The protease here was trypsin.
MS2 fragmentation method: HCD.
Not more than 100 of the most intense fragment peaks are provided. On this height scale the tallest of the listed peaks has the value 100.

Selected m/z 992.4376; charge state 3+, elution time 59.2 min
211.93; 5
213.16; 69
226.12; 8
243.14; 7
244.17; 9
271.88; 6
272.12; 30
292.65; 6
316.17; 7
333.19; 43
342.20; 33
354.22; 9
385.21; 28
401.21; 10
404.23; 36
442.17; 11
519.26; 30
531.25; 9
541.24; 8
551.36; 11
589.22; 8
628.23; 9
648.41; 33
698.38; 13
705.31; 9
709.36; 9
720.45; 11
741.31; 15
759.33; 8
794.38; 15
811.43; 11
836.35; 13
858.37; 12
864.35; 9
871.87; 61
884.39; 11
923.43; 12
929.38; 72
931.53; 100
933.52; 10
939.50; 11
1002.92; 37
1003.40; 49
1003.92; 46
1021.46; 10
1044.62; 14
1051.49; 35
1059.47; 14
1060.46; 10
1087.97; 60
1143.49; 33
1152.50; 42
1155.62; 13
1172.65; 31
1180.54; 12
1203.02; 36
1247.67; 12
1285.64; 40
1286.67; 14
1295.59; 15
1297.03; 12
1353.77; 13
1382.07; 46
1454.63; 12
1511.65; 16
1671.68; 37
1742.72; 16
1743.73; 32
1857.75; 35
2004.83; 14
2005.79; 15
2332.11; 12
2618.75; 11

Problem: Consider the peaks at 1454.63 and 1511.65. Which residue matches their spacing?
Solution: Between the peaks lies a gap of 57.02, matching glycine (G), for which the residue mass is 57.02.

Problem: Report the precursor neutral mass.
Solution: 2974.291 Da, i.e. (m/z − 1.00728) × 3.

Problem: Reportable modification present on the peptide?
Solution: Yes: deamidation on N11, carbamidomethylation on C13 and carbamidomethylation on C15.

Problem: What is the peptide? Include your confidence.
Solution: IVGDWTEGLFN(+0.98)AC(+57.02)GC(+57.02)DKQEFQDAWK [99%]

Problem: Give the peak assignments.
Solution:
333.19	y2
404.23	y3
519.26	y4
794.38	y6
923.43	y7
1051.49	y8
1454.63	y11
1511.65	y12
1671.68	y13
836.35	y13 2+
1742.72	y14
871.87	y14 2+
1857.75	y15
929.38	y15 2+
2004.83	y16
1002.92	y16 2+
1059.47	y17 2+
1087.97	y18 2+
1152.50	y19 2+
1203.02	y20 2+
1382.07	y23 2+
213.16	b2
385.21	b4
316.17	y2-NH3
1143.49	y19-H2O 2+
272.12	int. VGD
1743.73	y14 iso1

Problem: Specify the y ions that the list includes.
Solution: y2, y3, y4, y6, y7, y8, y11, y12, y13, y14, y15, y16, y17, y18, y19, y20 and y23.

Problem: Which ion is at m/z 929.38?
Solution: Peak at m/z 929.38, assigned y15 2+: the last 15 residues (NACGCDKQEFQDAWK), charge 2+.